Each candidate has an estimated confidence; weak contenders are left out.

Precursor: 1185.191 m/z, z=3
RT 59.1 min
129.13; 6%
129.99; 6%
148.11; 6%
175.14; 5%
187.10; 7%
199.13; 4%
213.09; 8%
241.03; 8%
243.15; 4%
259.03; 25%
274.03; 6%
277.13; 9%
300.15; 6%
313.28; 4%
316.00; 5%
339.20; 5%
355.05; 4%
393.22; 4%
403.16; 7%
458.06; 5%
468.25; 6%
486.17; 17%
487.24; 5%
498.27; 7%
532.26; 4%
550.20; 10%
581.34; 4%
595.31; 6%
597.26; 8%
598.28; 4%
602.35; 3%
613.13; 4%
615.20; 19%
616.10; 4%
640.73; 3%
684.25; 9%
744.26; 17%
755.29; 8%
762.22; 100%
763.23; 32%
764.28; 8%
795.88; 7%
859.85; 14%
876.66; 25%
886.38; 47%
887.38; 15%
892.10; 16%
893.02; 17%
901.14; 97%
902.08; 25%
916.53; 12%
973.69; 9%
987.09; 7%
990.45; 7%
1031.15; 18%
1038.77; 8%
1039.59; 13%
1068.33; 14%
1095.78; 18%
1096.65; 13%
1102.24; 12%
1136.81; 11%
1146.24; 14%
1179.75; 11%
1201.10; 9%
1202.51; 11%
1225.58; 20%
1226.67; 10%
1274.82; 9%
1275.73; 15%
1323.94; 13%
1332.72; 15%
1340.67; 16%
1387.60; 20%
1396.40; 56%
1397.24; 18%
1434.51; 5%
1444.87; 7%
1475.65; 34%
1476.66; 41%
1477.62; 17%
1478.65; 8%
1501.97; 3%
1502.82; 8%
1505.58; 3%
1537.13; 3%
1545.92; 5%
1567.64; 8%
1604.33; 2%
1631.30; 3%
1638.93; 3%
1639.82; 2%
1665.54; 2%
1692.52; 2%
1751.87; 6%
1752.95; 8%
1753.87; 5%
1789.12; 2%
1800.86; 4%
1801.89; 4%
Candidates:
1. LIRDGEAM(ox)PVENHLQLNDETEENQPDSGEEE, 0.98
Theoretical neutral mass: 3552.5434 Da | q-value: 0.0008 | Precursor neutral mass: 3552.551 Da | Order taken from the database: L1-D4, G5-E6, M8-E22, P25-D26, S27-E29
What each peak is: 148.11: y(1) | 277.13: y(2) | 550.20: y(5) | 762.22: y(7) | 498.27: b(4) | 684.25: b(6) | 755.29: b(7) | 1275.73: b(22)++ | 1332.72: b(23)++ | 1396.40: b(24)++ | 1502.82: b(26)++ | 129.99: y(1)-H2O | 259.03: y(2)-H2O | 532.26: y(5)-H2O | 744.26: y(7)-H2O | 1475.65: y(13)-NH3 | 1387.60: b(24)-H2O++ | 199.13: a(2) | 1031.15: b(27)+++ or b(18)++ | 1202.51: b(21)-NH3++ or b(21)-H2O++ | 763.23: y(7) 13C

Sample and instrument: Digested with trypsin. Spectra were acquired by HCD fragmentation; the instrument was Orbitrap Fusion. Fragment tolerance: 0.5 m/z.